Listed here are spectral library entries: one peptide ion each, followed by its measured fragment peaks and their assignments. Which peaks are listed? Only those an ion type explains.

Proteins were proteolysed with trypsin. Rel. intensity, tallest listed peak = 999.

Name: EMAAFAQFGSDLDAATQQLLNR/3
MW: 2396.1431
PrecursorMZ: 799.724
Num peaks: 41
120.081 999 immonium F
175.119 478 y1
191.117 106 int. AF-CO
200.102 103 int. AQ
201.123 418 int. DL-CO
219.112 163 int. AF
228.133 171 int. LN
229.118 506 int. DL
230.113 71 int. TQ
233.094 220 a2
261.090 230 b2
276.134 83 int. QF
289.161 621 y2
290.148 167 int. AAF
300.155 240 int. LDA
314.116 477 b3-H2O
332.126 278 b3
344.144 93 int. DLD
347.169 89 int. FAQ
371.192 75 int. LDAA
385.154 445 b4-H2O
402.244 633 y3
403.162 175 b4
407.153 96 int. FGSD
515.328 509 y4
532.219 235 b5-H2O
550.229 188 b5
603.258 97 b6-H2O
621.266 184 b6
643.387 605 y5
749.324 213 b7
771.443 659 y6
872.493 970 y7
896.392 78 b8
925.513 72 y8-H2O
943.531 588 y8
996.560 149 y9-H2O
1014.563 390 y9
1111.579 99 y10-H2O
1112.569 100 y10-NH3
1129.593 549 y10
P(correct): 0.99

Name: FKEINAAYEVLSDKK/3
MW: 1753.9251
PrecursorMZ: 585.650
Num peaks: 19
102.055 98 immonium E
120.081 406 immonium F
129.102 999 y1-H2O
130.086 149 y1-NH3
136.075 781 immonium Y
147.113 308 y1
275.207 246 y2
276.169 52 b2
298.139 100 int. LSD-H2O
316.149 55 int. LSD
477.267 204 y4
590.350 304 y5
689.417 269 y6
703.374 140 b6
774.414 160 b7
818.461 263 y7
981.522 198 y8
1052.557 52 y9
1066.509 51 b9
P(correct): 0.99